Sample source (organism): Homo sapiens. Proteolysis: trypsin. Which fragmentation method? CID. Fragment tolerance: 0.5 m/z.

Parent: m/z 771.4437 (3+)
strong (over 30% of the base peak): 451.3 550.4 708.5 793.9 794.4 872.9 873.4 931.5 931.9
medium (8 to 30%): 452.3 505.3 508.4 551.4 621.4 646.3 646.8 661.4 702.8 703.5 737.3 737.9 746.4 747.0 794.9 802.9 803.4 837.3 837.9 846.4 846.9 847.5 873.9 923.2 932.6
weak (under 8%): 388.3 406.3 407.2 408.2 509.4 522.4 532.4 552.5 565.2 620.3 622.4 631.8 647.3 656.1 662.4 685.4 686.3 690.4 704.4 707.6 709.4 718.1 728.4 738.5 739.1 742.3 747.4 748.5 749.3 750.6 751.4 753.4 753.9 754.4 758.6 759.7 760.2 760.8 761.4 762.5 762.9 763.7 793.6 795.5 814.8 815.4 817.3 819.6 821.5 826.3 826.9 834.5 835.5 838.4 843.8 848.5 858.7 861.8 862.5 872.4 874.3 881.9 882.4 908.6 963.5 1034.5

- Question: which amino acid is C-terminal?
  That is lysine (K).

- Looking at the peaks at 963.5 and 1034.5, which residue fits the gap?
  Observed 71.0, residue mass 71.0, matched to alanine (A).

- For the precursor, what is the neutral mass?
  The value is 2311.309 Da, the product of (m/z − 1.00728) and 3.

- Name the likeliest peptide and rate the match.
  [+304.2071]-ESVTIEAQELSLSAVK[+304.2071]
Probability correct: 99%
Next best: nothing close

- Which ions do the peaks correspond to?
  451.3: y1; 550.4: y2; 621.4: y3; 708.5: y4; 821.5: y5; 908.6: y6; 620.3: b3; 834.5: b5; 963.5: b6; 1034.5: b7; 646.8: b9++; 702.8: b10++; 746.4: b11++; 802.9: b12++; 846.4: b13++; 931.9: b15++; 793.9: b12-H2O++; 872.9: b14-H2O++; 452.3: y1 M+1; 551.4: y2 M+1; 622.4: y3 M+1; 709.4: y4 M+1; 835.5: b5 M+1

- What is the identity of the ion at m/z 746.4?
  It is b11++ at m/z 746.4: the first 11 residues (ESVTIEAQELS), charge 2+.

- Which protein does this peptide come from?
  Serine/threonine-protein kinase D3 (PRKD3, O94806), residues 71 to 86.

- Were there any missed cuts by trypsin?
  The peptide contains none.